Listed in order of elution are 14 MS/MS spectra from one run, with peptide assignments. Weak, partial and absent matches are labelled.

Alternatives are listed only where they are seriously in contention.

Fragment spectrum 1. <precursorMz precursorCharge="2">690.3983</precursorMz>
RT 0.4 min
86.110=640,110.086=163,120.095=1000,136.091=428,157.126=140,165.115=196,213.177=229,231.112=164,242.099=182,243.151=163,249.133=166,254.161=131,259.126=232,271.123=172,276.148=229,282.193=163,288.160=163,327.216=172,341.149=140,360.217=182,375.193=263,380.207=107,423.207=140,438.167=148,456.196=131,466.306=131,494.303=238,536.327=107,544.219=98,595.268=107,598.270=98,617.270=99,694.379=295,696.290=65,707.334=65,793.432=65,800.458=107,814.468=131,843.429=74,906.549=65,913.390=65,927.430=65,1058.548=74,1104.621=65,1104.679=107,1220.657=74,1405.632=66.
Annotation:
* 276.148 = y2 +EK
* 423.207 = y3 +F
* 536.327 = y4 +L
* 694.379 = y6 +AS
* 793.432 = y7 +V
* 906.549 = y8 +L
* 1104.679 = y10 +VV
* 375.193 = b3 +FQV
* 1104.621 = b10
* 259.126 = y2-NH3
* 494.303 = y9-H2O(2+)
Candidate sequences:
1. FQVVLVASLFEK: high, 99%
Elemental formula: C67H106N14O17
Measured neutral mass: 1378.782 Da
Order not shown by the fragments: F1-Q2, A7-S8, E11-K12

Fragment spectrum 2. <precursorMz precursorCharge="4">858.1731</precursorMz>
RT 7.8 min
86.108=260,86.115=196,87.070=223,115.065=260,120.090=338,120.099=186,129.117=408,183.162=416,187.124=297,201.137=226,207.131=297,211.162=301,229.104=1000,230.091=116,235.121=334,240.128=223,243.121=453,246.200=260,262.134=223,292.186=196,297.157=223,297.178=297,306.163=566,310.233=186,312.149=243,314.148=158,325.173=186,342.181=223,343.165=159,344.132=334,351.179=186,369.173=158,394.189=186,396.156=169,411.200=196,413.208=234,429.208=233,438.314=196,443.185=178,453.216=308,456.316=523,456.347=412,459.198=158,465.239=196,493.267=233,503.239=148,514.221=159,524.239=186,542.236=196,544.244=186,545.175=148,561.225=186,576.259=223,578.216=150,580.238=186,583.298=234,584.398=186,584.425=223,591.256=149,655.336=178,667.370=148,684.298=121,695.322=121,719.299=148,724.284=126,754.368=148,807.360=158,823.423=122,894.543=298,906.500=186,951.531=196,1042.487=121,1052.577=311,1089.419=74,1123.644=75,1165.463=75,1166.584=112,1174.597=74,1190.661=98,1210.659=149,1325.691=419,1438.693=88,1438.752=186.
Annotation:
* 456.316 = y4
* 584.425 = y5 +K
* 894.543 = y7 +FY
* 951.531 = y8 +G
* 1052.577 = y9 +T
* 1123.644 = y10 +A
* 1210.659 = y11 +S
* 1325.691 = y12 +D
* 1438.752 = y13 +I
* 342.181 = b4
* 1042.487 = b11
* 453.216 = b5-H2O
* 754.368 = b8-H2O
* 1166.584 = b13-H2O
Candidate sequences:
1. GGNIETLSVGNAAVMSFNNDIDSATGFYKPLVK: fairly high, 90%
Elemental formula: C151H237N39O50S
Measured neutral mass: 3428.663 Da
Order not shown by the fragments: G1-I4, E5-N11, A12-D20, F27-Y28, P30-K33

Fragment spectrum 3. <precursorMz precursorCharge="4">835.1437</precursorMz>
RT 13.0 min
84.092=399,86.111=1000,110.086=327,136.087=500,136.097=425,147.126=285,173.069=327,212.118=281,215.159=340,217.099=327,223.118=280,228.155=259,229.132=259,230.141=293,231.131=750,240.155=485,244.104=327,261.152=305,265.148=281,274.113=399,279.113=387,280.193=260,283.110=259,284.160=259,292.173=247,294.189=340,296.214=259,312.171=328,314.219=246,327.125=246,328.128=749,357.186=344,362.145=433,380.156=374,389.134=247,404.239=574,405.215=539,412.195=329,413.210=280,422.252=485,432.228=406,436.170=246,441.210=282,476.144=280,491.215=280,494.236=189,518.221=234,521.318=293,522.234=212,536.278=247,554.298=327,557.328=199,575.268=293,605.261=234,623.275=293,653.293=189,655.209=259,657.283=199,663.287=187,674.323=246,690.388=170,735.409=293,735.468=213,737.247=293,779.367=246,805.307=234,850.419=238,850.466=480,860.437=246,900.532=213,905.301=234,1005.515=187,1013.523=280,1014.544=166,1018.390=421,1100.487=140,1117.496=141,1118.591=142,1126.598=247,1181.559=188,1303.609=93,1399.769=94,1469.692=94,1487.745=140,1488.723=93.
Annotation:
* 294.189 = y2 +FK
* 422.252 = y3 +Q
* 521.318 = y4 +V
* 261.152 = y4(2+)
* 735.468 = y6 +TL
* 850.466 = y7 +D
* 1013.523 = y8 +Y
* 1126.598 = y9 +I
* 735.409 = y13(2+)
* 244.104 = b3 +GAD
* 737.247 = b8
* 905.301 = b10 +PA
* 1018.390 = b11 +L
* 1117.496 = b12 +V
* 404.239 = y3-H2O
* 405.215 = y3-NH3
* 283.110 = b4-H2O
Candidate sequences:
1. GADGSSM[Oxidation]DPALVTDGESYVATGNIYDTLVQFK: fairly high, 90%
Elemental formula: C144H221N35O54S
Measured neutral mass: 3336.546 Da
Order not shown by the fragments: G1-D3, G4-D8, P9-A10, T13-V19, A20-N23, T27-L28, F31-K32

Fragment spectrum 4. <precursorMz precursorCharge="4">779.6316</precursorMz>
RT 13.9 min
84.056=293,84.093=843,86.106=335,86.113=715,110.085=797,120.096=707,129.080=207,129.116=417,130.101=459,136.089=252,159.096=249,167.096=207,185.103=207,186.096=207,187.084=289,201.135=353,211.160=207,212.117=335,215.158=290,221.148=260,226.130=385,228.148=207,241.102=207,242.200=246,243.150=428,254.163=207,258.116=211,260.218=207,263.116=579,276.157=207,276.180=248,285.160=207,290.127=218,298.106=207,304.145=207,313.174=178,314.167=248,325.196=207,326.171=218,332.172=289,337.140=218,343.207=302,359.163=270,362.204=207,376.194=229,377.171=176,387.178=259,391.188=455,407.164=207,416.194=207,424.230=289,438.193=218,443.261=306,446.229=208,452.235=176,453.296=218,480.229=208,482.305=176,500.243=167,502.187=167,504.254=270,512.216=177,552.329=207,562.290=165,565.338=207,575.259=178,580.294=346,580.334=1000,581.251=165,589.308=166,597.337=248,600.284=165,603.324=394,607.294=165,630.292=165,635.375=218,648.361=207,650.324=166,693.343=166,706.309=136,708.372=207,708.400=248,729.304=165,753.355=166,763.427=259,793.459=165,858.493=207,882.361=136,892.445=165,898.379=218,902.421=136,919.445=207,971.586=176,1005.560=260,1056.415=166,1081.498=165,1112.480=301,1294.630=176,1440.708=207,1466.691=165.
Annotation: no ion series assigned
Candidate sequences: no confident match
Measured neutral mass: 3114.497 Da
Part of the spectrum fits: KGVSAHQITTGEAC[Carbamidomethyl]HLEASMIEGAFDLLK [z=4] - b5 443.261, y5 635.375, b7 708.372, y7 763.427, y9 1005.560, b14 1440.708

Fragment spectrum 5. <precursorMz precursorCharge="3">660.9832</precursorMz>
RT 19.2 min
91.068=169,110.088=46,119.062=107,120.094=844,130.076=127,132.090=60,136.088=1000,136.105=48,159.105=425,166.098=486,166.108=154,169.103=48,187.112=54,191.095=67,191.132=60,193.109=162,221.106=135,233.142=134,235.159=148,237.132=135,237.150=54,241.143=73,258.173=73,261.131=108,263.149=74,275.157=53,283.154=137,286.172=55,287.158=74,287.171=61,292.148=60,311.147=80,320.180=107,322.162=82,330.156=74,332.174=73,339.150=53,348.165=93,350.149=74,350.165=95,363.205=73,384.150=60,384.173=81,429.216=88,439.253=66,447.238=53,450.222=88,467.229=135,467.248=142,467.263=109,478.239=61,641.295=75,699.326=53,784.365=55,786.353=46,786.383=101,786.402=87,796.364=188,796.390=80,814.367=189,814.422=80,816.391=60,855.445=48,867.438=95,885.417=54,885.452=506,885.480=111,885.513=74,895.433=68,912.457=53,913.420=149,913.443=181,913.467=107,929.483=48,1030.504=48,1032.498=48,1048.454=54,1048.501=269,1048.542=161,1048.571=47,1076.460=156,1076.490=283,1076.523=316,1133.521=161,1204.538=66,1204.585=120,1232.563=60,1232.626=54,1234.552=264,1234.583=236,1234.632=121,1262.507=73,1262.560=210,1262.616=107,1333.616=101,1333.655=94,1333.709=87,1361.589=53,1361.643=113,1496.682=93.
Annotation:
* 237.132 = y2 +AF
* 311.147 = b2 +YF
* 467.248 = b3 +R
* 814.367 = b6 +PYS
* 913.467 = b7 +V
* 1076.523 = b8 +Y
* 1262.616 = b9 +W
* 1361.643 = b10 +V
* 1496.682 = y12-H2O
* 450.222 = b3-NH3
* 796.390 = b6-H2O
* 895.433 = b7-H2O
* 283.154 = a2
* 439.253 = a3
* 786.402 = a6
* 885.480 = a7
* 1048.542 = a8
* 1234.632 = a9
Candidate sequences:
1. YFRPYSVYWVYGYAF: fairly high, 90%
Elemental formula: C103H125N19O22
Measured neutral mass: 1979.928 Da
Order not shown by the fragments: Y1-F2, P4-S6, Y11-Y13, A14-F15

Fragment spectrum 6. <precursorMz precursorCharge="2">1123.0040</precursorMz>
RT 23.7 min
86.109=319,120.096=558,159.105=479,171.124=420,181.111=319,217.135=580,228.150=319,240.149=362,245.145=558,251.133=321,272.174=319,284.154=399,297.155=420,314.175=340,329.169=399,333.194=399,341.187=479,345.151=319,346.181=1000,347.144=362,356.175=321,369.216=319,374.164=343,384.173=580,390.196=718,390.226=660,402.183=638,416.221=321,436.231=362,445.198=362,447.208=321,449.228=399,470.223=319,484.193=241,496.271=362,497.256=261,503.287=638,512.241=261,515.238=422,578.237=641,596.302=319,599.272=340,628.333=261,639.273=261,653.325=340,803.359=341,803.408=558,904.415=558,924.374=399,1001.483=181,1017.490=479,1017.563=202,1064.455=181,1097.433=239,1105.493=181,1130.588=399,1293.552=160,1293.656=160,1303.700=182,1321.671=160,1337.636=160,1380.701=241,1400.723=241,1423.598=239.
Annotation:
* 390.196 = y4
* 503.287 = y5 +I
* 803.408 = y9
* 904.415 = y10 +T
* 1017.490 = y11 +I
* 1130.588 = y12 +L
* 1293.656 = y13 +Y
* 1380.701 = y14 +S
* 346.181 = b3 +TPF
* 1097.433 = b9-H2O
Candidate sequences:
1. TPFMSDWSYLITGGGEIGGEK: fairly high, 90%
Elemental formula: C101H149N23O33S
Measured neutral mass: 2243.993 Da
Order not shown by the fragments: T1-F3, M4-W7, G13-E16, G18-K21

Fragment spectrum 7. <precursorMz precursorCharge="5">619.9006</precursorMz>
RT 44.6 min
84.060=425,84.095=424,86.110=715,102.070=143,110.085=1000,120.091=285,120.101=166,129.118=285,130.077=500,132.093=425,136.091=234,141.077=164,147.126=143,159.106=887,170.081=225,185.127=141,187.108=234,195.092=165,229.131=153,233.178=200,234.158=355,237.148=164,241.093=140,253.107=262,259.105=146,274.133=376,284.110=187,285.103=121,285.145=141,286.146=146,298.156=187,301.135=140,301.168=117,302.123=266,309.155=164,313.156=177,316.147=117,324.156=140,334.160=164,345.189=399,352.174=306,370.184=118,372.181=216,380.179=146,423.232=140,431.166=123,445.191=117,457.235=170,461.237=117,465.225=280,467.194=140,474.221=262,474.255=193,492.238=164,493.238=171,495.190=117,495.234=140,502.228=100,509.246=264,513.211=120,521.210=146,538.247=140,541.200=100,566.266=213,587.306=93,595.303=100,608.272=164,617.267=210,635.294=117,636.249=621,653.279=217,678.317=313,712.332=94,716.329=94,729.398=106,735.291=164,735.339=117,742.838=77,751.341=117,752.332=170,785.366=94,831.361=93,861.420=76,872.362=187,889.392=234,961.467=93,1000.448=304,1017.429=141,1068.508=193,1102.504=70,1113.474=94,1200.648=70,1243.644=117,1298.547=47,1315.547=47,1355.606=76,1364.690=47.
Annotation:
* 492.238 = y4
* 678.317 = y5 +W
* 716.329 = y12(2+)
* 302.123 = b2 +WD
* 538.247 = b4 +VH
* 653.279 = b5 +D
* 752.332 = b6 +V
* 889.392 = b7 +H
* 445.191 = b7(2+)
* 1017.429 = b8 +Q
* 509.246 = b8(2+)
* 1243.644 = b10 +IL
* 751.341 = b12(2+) +EE
* 345.189 = y3-H2O
* 474.221 = y4-H2O
* 284.110 = b2-H2O
* 1000.448 = b8-NH3
* 1113.474 = b9-NH3
* 1355.606 = b11-NH3
* 742.838 = b12-NH3(2+)
* 274.133 = a2
* 861.420 = a7
Candidate sequences:
1. WDVHDVHQILEEYHFIGLADWEESK: fairly high, 90%
Elemental formula: C143H199N35O43
Measured neutral mass: 3094.467 Da
Order not shown by the fragments: W1-D2, V3-H4, H14-D20, E22-K25

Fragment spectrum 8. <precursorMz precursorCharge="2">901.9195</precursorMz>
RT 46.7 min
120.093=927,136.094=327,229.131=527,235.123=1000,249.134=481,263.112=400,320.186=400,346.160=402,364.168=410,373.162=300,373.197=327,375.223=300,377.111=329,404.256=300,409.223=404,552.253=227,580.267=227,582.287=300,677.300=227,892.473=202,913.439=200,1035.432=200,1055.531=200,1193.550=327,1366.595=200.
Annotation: no ion series assigned
Candidate sequences: no reliable match
Measured neutral mass: 1801.824 Da

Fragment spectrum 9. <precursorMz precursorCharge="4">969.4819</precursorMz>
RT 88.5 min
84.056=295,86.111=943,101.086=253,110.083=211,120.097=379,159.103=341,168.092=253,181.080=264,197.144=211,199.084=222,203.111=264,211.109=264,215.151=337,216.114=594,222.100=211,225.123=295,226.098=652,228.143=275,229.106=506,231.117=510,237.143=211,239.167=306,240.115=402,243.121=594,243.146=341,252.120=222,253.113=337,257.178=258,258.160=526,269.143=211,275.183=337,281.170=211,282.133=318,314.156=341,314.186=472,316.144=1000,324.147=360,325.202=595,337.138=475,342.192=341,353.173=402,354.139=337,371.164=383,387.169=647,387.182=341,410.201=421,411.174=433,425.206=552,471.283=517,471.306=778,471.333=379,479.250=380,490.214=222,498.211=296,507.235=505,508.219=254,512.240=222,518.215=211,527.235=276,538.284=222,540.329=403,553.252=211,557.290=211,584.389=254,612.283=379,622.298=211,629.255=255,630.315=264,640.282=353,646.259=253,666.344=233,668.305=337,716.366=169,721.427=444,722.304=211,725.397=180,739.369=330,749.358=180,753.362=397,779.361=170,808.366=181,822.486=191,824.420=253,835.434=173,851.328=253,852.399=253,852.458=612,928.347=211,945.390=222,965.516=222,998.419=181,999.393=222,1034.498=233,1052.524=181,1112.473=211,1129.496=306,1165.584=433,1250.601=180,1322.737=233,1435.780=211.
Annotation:
* 471.283 = y4
* 584.389 = y5 +I
* 721.427 = y6 +H
* 822.486 = y7 +T
* 1322.737 = y11
* 1435.780 = y12 +I
* 387.169 = b3 +WEA
* 518.215 = b4 +M
* 646.259 = b5 +Q
* 945.390 = b8 +QNG
* 1129.496 = b10 +AL
* 629.255 = b5-NH3
* 928.347 = b8-NH3
* 998.419 = b9-H2O
* 999.393 = b9-NH3
* 1112.473 = b10-NH3
* 490.214 = a4
Candidate sequences:
1. WEAMQQNGALLQNALTENNIAEIVSQWTHIPVQK: fairly high, 90%
Elemental formula: C171H268N48O53S
Measured neutral mass: 3873.898 Da
Order not shown by the fragments: W1-A3, Q6-G8, A9-L10, L11-E22, V24-W27, P31-K34

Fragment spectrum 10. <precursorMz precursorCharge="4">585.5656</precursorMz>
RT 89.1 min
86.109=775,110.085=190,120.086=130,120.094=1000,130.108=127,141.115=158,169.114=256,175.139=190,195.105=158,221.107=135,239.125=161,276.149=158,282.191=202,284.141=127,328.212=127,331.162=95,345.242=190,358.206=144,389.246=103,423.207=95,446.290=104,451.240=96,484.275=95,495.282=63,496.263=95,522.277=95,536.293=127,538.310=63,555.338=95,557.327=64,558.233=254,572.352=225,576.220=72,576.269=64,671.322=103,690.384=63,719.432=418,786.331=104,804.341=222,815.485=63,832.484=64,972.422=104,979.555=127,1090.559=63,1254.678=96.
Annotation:
* 572.352 = y5
* 832.484 = y7 +LF
* 979.555 = y8 +F
* 1254.678 = y10 +FQ
* 576.220 = b5
* 804.341 = b7 +LD
* 972.422 = b9 +PA
* 815.485 = y7-NH3
* 1090.559 = y9-NH3
* 558.233 = b5-H2O
* 671.322 = b6-H2O
* 786.331 = b7-H2O
Candidate sequences:
1. HTSYSLDPAIFQFLFNLGIR: fairly high, 90%
Elemental formula: C111H163N27O29
Measured neutral mass: 2338.233 Da
Order not shown by the fragments: H1-S5, L6-D7, P8-A9, F11-Q12, L14-F15, N16-R20

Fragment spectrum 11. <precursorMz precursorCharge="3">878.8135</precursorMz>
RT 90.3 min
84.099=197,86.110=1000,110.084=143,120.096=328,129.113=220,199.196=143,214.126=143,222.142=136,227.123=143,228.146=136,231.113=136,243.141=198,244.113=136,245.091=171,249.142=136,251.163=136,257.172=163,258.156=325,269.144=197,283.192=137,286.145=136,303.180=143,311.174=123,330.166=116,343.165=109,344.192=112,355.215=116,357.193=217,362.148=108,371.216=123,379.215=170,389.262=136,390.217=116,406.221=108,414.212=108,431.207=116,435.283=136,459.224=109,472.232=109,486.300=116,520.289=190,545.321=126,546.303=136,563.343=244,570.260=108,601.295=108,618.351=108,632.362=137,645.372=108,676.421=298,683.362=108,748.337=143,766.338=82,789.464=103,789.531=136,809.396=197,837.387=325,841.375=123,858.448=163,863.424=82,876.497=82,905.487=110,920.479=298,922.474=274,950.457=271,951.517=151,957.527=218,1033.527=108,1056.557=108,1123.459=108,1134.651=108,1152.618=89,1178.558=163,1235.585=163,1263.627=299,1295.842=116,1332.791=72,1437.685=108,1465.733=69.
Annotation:
* 858.448 = y7
* 957.527 = y8 +V
* 1056.557 = y9 +V
* 286.145 = b2 +ER
* 766.338 = b6
* 837.387 = b7 +A
* 950.457 = b8 +L
* 1178.558 = b10 +LD
* 1235.585 = b11 +G
* 1465.733 = b13 +MV
* 371.216 = y3-NH3
* 243.141 = y4-NH3(2+)
* 520.289 = y9-NH3(2+)
* 1152.618 = y10-NH3
* 748.337 = b6-H2O
* 258.156 = a2
* 922.474 = a8
* 1437.685 = a13
* 343.165 = internal-REG
* 344.192 = internal-MVI
* 129.113 = immonium R
Candidate sequences:
1. EREGFFALLDGMVIVVNELNIQK: fairly high, 90%
Elemental formula: C119H192N30O35S
Measured neutral mass: 2633.419 Da
Order not shown by the fragments: E1-R2, E3-F6, L9-D10, M12-V13, N17-K23

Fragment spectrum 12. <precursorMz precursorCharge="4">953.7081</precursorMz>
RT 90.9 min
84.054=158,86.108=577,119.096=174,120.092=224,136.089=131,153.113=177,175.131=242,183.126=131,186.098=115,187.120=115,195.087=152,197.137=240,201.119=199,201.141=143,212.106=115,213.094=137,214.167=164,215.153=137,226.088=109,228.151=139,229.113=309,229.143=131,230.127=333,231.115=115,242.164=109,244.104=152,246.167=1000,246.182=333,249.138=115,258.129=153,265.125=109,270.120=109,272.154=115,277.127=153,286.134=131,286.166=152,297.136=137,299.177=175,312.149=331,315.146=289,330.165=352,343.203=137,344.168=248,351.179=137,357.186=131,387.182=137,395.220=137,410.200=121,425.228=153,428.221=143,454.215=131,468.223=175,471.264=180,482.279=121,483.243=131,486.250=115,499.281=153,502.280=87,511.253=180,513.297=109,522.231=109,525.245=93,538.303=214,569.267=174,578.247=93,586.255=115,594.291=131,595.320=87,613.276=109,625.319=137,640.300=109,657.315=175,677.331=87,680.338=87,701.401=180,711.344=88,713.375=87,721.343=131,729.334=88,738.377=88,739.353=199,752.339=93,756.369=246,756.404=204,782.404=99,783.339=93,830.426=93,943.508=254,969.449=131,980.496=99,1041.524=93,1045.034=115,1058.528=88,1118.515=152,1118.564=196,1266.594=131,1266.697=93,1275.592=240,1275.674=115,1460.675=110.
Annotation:
* 701.401 = y6
* 830.426 = y7 +E
* 943.508 = y8 +I
* 1058.528 = y9 +D
* 343.203 = b3 +TQL
* 471.264 = b4 +Q
* 657.315 = b6 +DA
* 756.404 = b7 +V
* 344.168 = y3-NH3
* 1041.524 = y9-NH3
* 212.106 = b2-H2O
* 213.094 = b2-NH3
* 454.215 = b4-NH3
* 569.267 = b5-NH3
* 640.300 = b6-NH3
* 738.377 = b7-H2O
* 739.353 = b7-NH3
Candidate sequences:
1. TQLQDAVPMTLGQEFETYALM[Oxidation]VDRDIEQVLDAR: low, 55%
2. TQLQDAVPM[Oxidation]TLGQEFETYALMVDRDIEQVLDAR: very low, 35%
Positional isomers that this scan does not fully resolve.
Measured neutral mass: 3810.803 Da

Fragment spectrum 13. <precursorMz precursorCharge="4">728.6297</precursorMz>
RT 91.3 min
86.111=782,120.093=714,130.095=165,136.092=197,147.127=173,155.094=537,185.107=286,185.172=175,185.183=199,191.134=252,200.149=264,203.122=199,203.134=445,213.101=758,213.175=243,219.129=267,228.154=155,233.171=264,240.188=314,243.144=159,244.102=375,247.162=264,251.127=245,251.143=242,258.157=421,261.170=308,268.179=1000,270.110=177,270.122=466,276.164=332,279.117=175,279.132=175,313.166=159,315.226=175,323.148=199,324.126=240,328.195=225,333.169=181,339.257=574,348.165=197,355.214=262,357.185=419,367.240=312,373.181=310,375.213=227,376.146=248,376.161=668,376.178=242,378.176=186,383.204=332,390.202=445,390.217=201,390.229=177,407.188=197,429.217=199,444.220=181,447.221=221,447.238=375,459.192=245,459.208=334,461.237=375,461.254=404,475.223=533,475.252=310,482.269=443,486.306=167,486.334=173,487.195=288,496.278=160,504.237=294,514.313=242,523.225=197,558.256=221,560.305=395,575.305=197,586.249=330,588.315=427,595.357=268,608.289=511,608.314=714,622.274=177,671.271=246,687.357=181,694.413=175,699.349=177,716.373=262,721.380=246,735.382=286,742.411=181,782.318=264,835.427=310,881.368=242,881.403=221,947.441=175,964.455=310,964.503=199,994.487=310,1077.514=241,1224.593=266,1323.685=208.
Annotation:
* 276.164 = y2 +EK
* 390.202 = y3 +N
* 461.237 = y4 +A
* 608.314 = y5 +F
* 721.380 = y6 +I
* 835.427 = y7 +N
* 964.455 = y8 +E
* 1224.593 = y10 +FI
* 1323.685 = y11 +V
* 279.117 = b2 +FM
* 407.188 = b3 +Q
* 504.237 = b4 +P
* 782.318 = b6 +DY
* 881.403 = b7 +V
* 994.487 = b8 +L
* 373.181 = y3-NH3
* 444.220 = y4-NH3
* 947.441 = y8-NH3
* 487.195 = b4-NH3
* 251.127 = a2
Candidate sequences:
1. FMQPDYVLVIDPGLVFIENIFANEK: high, 99%
Elemental formula: C138H207N29O38S
Measured neutral mass: 2910.490 Da
Order not shown by the fragments: F1-M2, D5-Y6, V9-L14, F16-I17, E24-K25

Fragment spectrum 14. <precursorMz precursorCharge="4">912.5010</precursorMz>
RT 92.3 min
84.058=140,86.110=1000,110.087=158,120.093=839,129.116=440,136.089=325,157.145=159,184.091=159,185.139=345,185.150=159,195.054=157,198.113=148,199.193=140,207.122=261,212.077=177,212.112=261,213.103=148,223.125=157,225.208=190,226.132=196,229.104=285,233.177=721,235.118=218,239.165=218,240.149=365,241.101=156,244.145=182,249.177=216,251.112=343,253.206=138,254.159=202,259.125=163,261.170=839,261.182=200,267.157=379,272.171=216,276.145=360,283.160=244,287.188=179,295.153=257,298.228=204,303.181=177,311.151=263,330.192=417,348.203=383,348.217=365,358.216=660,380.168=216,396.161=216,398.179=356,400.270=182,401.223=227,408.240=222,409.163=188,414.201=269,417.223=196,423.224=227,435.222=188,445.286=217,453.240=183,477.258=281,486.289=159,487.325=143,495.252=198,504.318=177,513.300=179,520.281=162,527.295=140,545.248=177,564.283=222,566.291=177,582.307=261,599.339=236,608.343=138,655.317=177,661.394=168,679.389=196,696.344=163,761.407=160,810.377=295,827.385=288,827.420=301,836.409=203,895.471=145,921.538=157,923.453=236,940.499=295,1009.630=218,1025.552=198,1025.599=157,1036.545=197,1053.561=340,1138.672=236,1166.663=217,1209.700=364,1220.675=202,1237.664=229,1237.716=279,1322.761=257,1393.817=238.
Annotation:
* 358.216 = y3 +PNK
* 486.289 = y4 +K
* 761.407 = y6 +FQ
* 827.420 = b7
* 414.201 = b7(2+)
* 940.499 = b8 +L
* 1053.561 = b9 +I
* 527.295 = b9(2+)
* 1166.663 = b10 +L
* 1237.716 = b11 +A
* 810.377 = b7-NH3
* 923.453 = b8-NH3
* 1036.545 = b9-NH3
* 1220.675 = b11-NH3
* 1025.599 = a9
* 1138.672 = a10
* 1209.700 = a11
* 129.116 = immonium R
Candidate sequences:
1. NNNTNIRLILAIALSFLFIALYSYFFQKPNK: fairly high, 90%
Elemental formula: C175H268N42O43
Measured neutral mass: 3645.975 Da
Order not shown by the fragments: N1-R7, I12-F25, F26-Q27, P29-K31

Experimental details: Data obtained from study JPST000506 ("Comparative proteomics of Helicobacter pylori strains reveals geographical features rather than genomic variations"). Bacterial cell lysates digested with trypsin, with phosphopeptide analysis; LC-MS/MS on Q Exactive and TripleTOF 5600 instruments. Conditions of this sample: organism: Helicobacter pylori. The peptides come from proteins digested with trypsin.